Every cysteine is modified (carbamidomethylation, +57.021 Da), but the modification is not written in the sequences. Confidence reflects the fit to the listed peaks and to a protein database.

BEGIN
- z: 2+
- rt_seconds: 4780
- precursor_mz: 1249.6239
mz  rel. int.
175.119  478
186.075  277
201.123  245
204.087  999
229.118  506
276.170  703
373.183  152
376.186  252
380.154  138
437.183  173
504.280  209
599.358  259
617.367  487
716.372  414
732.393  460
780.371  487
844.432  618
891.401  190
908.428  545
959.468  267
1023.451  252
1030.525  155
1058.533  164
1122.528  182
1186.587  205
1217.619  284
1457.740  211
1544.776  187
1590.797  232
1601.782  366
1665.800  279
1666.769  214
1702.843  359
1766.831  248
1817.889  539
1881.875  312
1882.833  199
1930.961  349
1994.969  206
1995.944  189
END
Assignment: DLFKLDTGSGTLQVDQPFVM(ox)DR
Assignment confidence: 0.90
Chemical formula: C109H172N28O37S
Calculated monoisotopic mass: 2497.2159 Da
Mass error: +6.9 ppm
Intensity explained: 79%
Backbone bonds with an ion: 12 of 21
Protein's organism: Dreissena polymorpha
Observed mass: 2497.233 Da
Order not fixed by the main ion series: D1-L2, G8-Q13, P17-V19, M20-D21
Fragment ions: [(276.170, "FK internal"), (844.432, "y7-CH4SO+"), (908.428, "y7+"), (229.118, "b2+"), (617.367, "b5+"), (780.371, "y6+"), (175.119, "y1+"), (732.393, "b6+"), (716.372, "y6-CH4SO+"), (1601.782, "y15-CH4SO+"), (1702.843, "y16-CH4SO+"), (1930.961, "y18-CH4SO+"), (1881.875, "y17+"), (1217.619, "precursor-CH4SO++"), (1665.800, "y15+"), (959.468, "b9-H2O+"), (599.358, "b5-H2O+"), (376.186, "b3+"), (1023.451, "y8+"), (1766.831, "y16+"), (201.123, "a2+"), (1590.797, "b15+"), (1457.740, "y13-CH4SO+"), (504.280, "b4+"), (1994.969, "y18+"), (1186.587, "y10-CH4SO+"), (891.401, "y7-NH3+"), (1544.776, "y14-CH4SO+"), (1122.528, "y9+"), (437.183, "y3+"), (1058.533, "y9-CH4SO+"), (373.183, "y3-CH4SO+")]

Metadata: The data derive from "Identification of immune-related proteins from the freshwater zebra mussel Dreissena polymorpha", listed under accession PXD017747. This one is from Dreissena polymorpha. The proteins underwent trypsin digestion. Spectra from Q Exactive HF.